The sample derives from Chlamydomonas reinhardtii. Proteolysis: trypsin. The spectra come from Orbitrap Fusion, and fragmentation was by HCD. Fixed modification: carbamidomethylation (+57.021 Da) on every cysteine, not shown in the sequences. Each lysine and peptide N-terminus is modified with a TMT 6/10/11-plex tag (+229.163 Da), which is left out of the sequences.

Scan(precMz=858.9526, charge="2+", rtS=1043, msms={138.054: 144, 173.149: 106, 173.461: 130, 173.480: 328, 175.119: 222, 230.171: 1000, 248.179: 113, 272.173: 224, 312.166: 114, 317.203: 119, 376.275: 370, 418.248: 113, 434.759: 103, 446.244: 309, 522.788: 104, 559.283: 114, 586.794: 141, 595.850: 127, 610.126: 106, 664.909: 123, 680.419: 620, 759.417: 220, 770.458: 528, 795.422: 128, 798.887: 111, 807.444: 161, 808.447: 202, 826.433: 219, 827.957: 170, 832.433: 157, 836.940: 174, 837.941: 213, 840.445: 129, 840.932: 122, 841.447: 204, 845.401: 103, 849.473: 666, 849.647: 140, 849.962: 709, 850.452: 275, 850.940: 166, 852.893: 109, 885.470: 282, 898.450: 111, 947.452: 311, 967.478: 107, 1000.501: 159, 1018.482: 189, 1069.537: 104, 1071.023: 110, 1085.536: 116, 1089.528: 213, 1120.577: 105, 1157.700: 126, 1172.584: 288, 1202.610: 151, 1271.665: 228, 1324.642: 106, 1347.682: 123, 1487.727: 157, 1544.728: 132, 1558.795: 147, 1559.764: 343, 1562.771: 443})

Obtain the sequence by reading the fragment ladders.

Converting the precursor at m/z 858.9526 (2+) to neutral mass gives 1715.891 Da.

For the y series, read from the C-terminus and start from water plus a proton (19.018):
y1 175.119: +156.101 = R
y2 272.173: +97.054 = P
y ion 770.458: +498.285 = an unresolved gap
y ion 885.470: +115.012 = D
y ion 1000.501: +115.031 = D
y ion 1172.584: +172.083 = a gap that could be A + T
y ion 1271.665: +99.081 = V
Gap from the last y ion to MH+: 445.23 = a gap that could be D + T, or E + S, after taking off the terminal +229.16

b ladder, read from the N-terminal end, beginning with a proton (1.007):
b1 317.203: +316.196 = S with the terminal +229.16
b2 446.244: +129.041 = E
b ion 832.433: +386.189 = an unresolved gap
b ion 947.452: +115.019 = D
b ion 1018.482: +71.030 = A
b ion 1089.528: +71.046 = A
b ion 1202.610: +113.082 = L/I

The complement of y 272.173 lies 243.12 from b 1202.610: a gap that could be R + S

What the steps support is SEV(172.083 Da)DDAAL(243.12 Da)PR; they leave the rest open. Read L as L or I.

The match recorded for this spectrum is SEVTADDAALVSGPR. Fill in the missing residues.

172.083 = TA (calculated 172.085)
243.12 = VSG (calculated 243.122)
Peptide mass: 1715.889 Da (calculated).

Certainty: secure
Explained peaks:
mz,ion
175.119,y1+
230.171,intact tag
272.173,y2+
312.166,y3-NH3+
317.203,b1+
418.248,a2+
446.244,b2+
586.794,y12++
770.458,y8+
832.433,b6+
849.962,p-H2O++
850.452,p-NH3++
885.470,y9+
947.452,b7+
1000.501,y10+
1018.482,b8+
1089.528,b9+
1172.584,y12+
1202.610,b10+
1271.665,y13+